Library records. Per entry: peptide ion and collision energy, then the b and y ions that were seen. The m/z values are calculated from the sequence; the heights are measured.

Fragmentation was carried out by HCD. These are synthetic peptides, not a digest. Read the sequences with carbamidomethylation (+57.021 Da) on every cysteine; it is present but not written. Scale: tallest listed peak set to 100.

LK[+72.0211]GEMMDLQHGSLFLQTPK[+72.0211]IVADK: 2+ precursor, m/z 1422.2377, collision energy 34
147.113 39 y1
262.140 53 y2
314.207 62 b2
333.177 65 y3
371.229 38 b3
432.245 63 y4
500.271 25 b4
545.329 60 y5
842.498 100 y7
943.546 36 y8
1255.581 28 b10

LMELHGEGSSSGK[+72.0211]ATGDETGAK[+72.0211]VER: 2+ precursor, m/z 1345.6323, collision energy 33
175.119 39 y1
245.132 41 b2
304.162 17 y2
374.174 76 b3
403.230 14 y3
487.258 12 b4
603.346 15 y4
624.317 48 b5
674.383 11 y5
681.339 24 b6
731.405 18 y6
810.381 30 b7
832.452 35 y7
954.435 10 b9
961.495 100 y8
1076.522 21 y9
1102.507 73 y21²⁺
1133.543 37 y10
1159.049 30 y22²⁺
1234.591 52 y11
1289.090 11 y24²⁺
1305.628 52 y12
1456.674 15 b14
1505.744 14 y13
1562.766 28 y14
1649.798 18 y15
1736.830 12 y16
1823.862 11 y17
1880.883 35 y18

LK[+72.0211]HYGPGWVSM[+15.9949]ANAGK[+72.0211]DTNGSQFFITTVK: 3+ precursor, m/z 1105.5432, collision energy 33
147.113 28 y1
246.181 24 y2
314.207 26 b2
347.229 39 y3
448.277 100 y4
451.266 67 b3
561.361 56 y5
671.351 29 b5
708.429 43 y6
825.425 20 b7
855.497 34 y7
1011.505 84 b8
1070.588 28 y9
1110.573 94 b9
1127.609 56 y10
1241.652 34 y11
1342.700 29 y12
1457.727 62 y13
1714.865 34 y15
1785.902 21 y16